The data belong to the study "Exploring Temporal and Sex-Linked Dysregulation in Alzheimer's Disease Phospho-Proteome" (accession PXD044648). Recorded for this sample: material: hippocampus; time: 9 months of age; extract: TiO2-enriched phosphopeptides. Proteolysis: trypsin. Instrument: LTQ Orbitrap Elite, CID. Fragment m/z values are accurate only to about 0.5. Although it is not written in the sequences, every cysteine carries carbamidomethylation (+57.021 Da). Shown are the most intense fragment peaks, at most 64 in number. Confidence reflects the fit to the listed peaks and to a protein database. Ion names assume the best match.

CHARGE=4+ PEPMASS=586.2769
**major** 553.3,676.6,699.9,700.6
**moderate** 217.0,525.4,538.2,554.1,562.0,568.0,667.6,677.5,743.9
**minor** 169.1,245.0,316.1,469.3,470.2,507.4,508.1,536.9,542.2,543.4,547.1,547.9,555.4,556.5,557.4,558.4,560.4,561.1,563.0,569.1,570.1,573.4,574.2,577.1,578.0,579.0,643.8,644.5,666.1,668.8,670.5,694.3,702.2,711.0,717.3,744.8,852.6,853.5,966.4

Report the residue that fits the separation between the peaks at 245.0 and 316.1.
Observed difference: 71.1. Matching residue: alanine (A). Residue mass: 71.0.

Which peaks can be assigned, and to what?
469.3	y4
568.0	y11 2+
676.6	y18 3+
743.9	y20 3+ +MA
245.0	b2 +IM
316.1	b3 +A
217.0	a2
667.6	y19-H3PO4 3+ or y13-H3PO4 2+
699.9	y19 3+ or b20-H3PO4 3+
562.0	parent-H3PO4 4+

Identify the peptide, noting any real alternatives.
IMAPPERDMS(+79.97)PPEGDVAPPKK (confident, 98%)